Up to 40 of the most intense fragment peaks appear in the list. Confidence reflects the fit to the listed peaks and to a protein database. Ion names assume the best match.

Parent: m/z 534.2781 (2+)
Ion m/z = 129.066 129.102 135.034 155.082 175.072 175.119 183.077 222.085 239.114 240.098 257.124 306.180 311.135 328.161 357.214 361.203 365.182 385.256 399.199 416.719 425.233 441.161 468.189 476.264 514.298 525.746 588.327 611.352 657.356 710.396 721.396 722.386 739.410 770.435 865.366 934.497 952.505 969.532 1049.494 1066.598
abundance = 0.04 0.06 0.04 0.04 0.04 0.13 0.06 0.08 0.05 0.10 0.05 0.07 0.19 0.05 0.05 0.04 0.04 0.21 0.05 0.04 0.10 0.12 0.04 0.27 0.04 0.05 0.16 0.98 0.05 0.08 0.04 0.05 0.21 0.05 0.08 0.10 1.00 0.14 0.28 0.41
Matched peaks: y1 +R (175.119) | y3 +PL (385.256) | y4 +E (514.298) | y5 +P (611.352) | y5++ (306.180) | y6 +Q (739.410) | y6-H2O (721.396) | y6-NH3 (722.386) | y6-H2O++ (361.203) | y7-H2O++ (425.233) | b2-H2O (183.077) | b3-H2O (311.135) | AQQ internal (328.161)
Candidates, best first: {"EAQQPEPLR": 0.99}
Modified residues: none | Elemental formula: C45H74N14O16 | Monoisotopic mass: 1066.5407 Da | Precursor mass error: +0.9 ppm | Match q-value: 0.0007 | Organism: Homo sapiens | Measured neutral mass: 1066.542 Da | Order taken from the database: E1-Q3, P7-L8

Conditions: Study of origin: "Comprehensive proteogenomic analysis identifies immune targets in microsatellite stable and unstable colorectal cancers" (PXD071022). Sampled organism(s): Homo sapiens. Sample conditions: material: primary tumor tissue (colon); clinical group: colorectal adenocarcinoma; extract: HLA class I peptides (W6/32 immunoprecipitation). Digestion protocol: none (no protease). Recorded on Orbitrap Ascend.